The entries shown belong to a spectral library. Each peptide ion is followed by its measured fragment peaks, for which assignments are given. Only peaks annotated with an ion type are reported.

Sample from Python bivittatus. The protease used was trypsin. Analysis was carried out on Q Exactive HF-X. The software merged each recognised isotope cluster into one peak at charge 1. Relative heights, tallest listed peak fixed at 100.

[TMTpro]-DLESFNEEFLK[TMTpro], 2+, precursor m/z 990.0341
120.081 ... 4 = immonium F, 305.214 ... 11 = cleaved tag, 420.241 ... 29 = b1+, 451.320 ... 43 = y1+, 505.331 ... 2 = a2+,
533.326 ... 10 = b2+, 564.404 ... 16 = y2+, 634.373 ... 5 = a3+, 662.368 ... 21 = b3+, 711.473 ... 16 = y3+,
721.406 ... 2 = a4+, 731.390 ... 3 = b4-H2O+, 749.401 ... 11 = b4+, 822.504 ... 2 = y4-H2O+, 840.515 ... 10 = y4+,
868.475 ... 4 = a5+, 878.458 ... 4 = b5-H2O+, 896.469 ... 7 = b5+, 951.547 ... 2 = y5-H2O+, 969.558 ... 6 = y5+,
981.032 ... 5 = precursor-H2O++, 982.515 ... 2 = a6+, 1010.510 ... 10 = b6+, 1083.601 ... 9 = y6+, 1111.558 ... 3 = a7+,
1139.553 ... 13 = b7+, 1230.669 ... 5 = y7+, 1240.604 ... 3 = a8+, 1251.575 ... 1 = b8-NH3+, 1268.597 ... 20 = b8+,
1317.702 ... 10 = y8+, 1387.670 ... 4 = a9+, 1398.637 ... 1 = b9-NH3+, 1415.666 ... 17 = b9+, 1446.741 ... 4 = y9+,
1510.732 ... 2 = b10-H2O+, 1528.749 ... 12 = b10+, 1559.830 ... 7 = y10+, 1979.061 ... 100 = precursor+
ID confidence: secure, 99%

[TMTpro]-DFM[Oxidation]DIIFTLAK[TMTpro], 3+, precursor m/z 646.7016
120.081 ... 19 = immonium F, 187.144 ... 5 = internal TL-CO, 201.123 ... 7 = internal DI-CO, 215.139 ... 2 = internal TL, 221.128 ... 2 = internal FT-CO,
229.118 ... 2 = internal DI, 231.113 ... 5 = internal FT-H2O, 233.165 ... 2 = internal IF-CO, 249.123 ... 4 = internal FT, 261.159 ... 1 = internal IF,
263.070 ... 3 = internal M[Oxidation]D, 305.214 ... 5 = cleaved tag, 344.197 ... 8 = internal IFT-H2O, 362.208 ... 2 = internal IFT, 410.138 ... 2 = internal FM[Oxidation]D,
420.241 ... 7 = b1+, 451.320 ... 37 = y1+, 522.357 ... 61 = y2+, 539.314 ... 1 = a2+, 567.310 ... 14 = b2+,
635.441 ... 16 = y3+, 714.344 ... 26 = b3+, 736.489 ... 13 = y4+, 765.373 ... 22 = b4-CH4SO+, 829.371 ... 100 = b4+,
865.547 ... 2 = y5-H2O+, 878.457 ... 9 = b5-CH4SO+, 883.558 ... 9 = y5+, 914.460 ... 14 = a5+, 942.456 ... 52 = b5+,
991.539 ... 4 = b6-CH4SO+, 996.640 ... 1 = y6+, 1027.545 ... 1 = a6+, 1055.540 ... 14 = b6+, 1285.643 ... 3 = b8-H2O+
ID confidence: secure, 99%

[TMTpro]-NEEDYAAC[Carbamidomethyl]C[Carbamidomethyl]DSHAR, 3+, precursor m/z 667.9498
110.072 ... 5 = immonium H, 136.076 ... 68 = immonium Y, 175.119 ... 13 = y1+, 204.080 ... 2 = internal AC[Carbamidomethyl]-CO, 232.075 ... 2 = internal AC[Carbamidomethyl],
245.077 ... 2 = internal ED, 246.156 ... 9 = y2+, 305.214 ... 3 = cleaved tag, 373.155 ... 2 = y6++, 383.215 ... 3 = y3+,
419.258 ... 7 = b1+, 470.247 ... 17 = y4+, 548.299 ... 18 = b2+, 585.274 ... 8 = y5+, 677.343 ... 7 = b3+,
745.304 ... 22 = y6+, 792.369 ... 100 = b4+, 905.334 ... 24 = y7+, 927.434 ... 2 = a5+, 955.433 ... 17 = b5+,
959.342 ... 2 = y8-NH3+, 976.372 ... 16 = y8+, 1026.471 ... 7 = b6+, 1047.406 ... 23 = y9+
ID confidence: secure, 99%